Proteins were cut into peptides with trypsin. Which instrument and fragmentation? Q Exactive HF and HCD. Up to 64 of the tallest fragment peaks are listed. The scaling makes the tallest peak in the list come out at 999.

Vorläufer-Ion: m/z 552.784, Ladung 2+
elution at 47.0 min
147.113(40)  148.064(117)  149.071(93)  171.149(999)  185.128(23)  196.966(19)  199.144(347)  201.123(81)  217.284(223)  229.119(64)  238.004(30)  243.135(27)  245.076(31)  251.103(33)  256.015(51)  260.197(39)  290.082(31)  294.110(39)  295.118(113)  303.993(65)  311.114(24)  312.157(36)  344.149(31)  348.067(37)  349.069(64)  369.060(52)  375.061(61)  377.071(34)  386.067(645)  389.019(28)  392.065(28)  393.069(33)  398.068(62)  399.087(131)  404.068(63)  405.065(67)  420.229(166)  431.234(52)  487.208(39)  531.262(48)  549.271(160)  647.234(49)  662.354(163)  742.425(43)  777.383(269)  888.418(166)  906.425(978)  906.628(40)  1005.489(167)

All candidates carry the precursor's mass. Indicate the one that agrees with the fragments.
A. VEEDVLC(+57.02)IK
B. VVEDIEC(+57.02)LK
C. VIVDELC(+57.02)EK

The answer is VVEDIEC(+57.02)LK, option B.

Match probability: 0.99
Explained peaks: 147.113 y1+; 171.149 a2+; 199.144 b2+; 201.123 int VE-CO; 229.119 int VE; 243.135 int IE; 245.076 int ED; 260.197 y2+; 290.082 int EC(+57.02); 420.229 y3+; 487.208 int EDIE; 531.262 y4-H2O+; 549.271 y4+; 662.354 y5+; 777.383 y6+; 888.418 y7-H2O+; 906.425 y7+; 1005.489 y8+